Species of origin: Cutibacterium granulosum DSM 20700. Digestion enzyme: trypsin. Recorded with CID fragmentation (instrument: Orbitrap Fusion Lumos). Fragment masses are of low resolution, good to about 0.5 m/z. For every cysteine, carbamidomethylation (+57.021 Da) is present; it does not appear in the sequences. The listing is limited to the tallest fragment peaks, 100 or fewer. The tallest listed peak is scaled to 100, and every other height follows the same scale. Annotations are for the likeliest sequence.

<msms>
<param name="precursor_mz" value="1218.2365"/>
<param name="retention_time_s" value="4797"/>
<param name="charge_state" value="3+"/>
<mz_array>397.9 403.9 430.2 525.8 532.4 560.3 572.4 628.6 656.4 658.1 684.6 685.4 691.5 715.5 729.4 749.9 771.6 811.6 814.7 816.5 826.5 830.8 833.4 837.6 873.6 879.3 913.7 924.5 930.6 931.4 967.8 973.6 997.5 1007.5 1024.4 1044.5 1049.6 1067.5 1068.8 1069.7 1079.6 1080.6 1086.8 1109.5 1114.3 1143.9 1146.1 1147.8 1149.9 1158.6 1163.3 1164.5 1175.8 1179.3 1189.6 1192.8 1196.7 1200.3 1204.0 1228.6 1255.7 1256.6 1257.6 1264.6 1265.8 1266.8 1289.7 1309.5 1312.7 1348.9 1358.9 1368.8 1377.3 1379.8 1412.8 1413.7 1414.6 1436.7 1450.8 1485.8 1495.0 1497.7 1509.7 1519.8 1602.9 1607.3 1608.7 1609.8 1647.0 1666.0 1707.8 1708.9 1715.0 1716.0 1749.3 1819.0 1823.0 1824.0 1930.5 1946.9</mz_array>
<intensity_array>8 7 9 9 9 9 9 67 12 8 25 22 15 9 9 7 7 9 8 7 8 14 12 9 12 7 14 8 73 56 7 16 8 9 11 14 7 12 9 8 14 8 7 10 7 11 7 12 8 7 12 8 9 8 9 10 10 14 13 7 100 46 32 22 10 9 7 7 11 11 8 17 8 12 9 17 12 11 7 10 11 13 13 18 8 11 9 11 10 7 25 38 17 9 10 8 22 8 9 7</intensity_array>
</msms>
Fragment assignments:
* 532.4 = y5+
* 833.4 = y8+
* 930.6 = y9+
* 1044.5 = y10+
* 1158.6 = y11+
* 1255.7 = y12+
* 628.6 = y12++
* 1368.8 = y13+
* 1497.7 = y14+
* 973.6 = y17++
* 1436.7 = y26++
* 684.6 = b6+
* 997.5 = b9+
* 1412.8 = b13+
* 1509.7 = b14+
* 1608.7 = b15+
* 1707.8 = b16+
* 1823.0 = b17+
* 816.5 = y8-NH3+
* 1377.3 = y25-H2O++
* 656.4 = a6+
* 1256.6 = y12+ isotope
* 1824.0 = b17+ isotope
Candidate: LVLDGWPTDEDGNPVVDWFELPNNPGDEQAGTR
Assignment confidence: 99%
Theoretical neutral mass: 3651.6754 Da
Precursor error: +3.4 ppm
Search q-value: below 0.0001
Measured neutral mass: 3651.688 Da
Order not shown by the fragments: L1-W6, T8-D9, E10-N13, W18-F19, G26-E28, Q29-R33